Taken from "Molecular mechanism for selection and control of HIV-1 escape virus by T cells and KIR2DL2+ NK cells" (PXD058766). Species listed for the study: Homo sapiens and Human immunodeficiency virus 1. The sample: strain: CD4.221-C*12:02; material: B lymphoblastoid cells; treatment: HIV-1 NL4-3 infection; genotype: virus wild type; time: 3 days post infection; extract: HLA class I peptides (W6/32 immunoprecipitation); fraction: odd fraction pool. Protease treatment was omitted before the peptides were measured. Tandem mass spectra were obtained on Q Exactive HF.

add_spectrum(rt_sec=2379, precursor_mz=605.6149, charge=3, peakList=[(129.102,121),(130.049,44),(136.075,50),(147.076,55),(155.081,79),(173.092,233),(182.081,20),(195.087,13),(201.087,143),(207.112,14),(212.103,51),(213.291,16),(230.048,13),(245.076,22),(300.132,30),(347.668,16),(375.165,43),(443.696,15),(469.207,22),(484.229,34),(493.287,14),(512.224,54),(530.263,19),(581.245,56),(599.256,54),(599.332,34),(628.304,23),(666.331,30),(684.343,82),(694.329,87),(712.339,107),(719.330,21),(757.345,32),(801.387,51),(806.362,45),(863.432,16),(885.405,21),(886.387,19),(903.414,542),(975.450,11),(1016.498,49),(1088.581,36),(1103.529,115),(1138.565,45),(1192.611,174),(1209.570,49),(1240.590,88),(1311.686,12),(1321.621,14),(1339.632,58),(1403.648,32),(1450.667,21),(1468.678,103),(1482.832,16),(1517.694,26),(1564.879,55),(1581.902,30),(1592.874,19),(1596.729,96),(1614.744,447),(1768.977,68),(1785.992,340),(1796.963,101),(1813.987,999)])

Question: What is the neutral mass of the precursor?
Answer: Neutral mass = 3 × (m/z − 1.00728) = 1813.823 Da.

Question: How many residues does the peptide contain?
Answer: The peptide has 16 residues.

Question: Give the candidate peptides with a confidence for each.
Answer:
#1 AEPNYHSLPSARTDEQ [near certain]

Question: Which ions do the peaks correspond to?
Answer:
147.076  y1 +Q
719.330  y6
806.362  y7 +S
903.414  y8 +P
1016.498  y9 +L
1103.529  y10 +S
1240.590  y11 +H
1403.648  y12 +Y
1517.694  y13 +N
1614.744  y14 +P
201.087  b2 +AE
130.049  y1-NH3
885.405  y8-H2O
886.387  y8-NH3
443.696  y8-NH3++
1596.729  y14-H2O
173.092  a2
375.165  internal PNY
512.224  internal PNYH
599.256  internal PNYHS
628.304  internal PSARTD
712.339  internal PNYHSL
136.075  imm. Y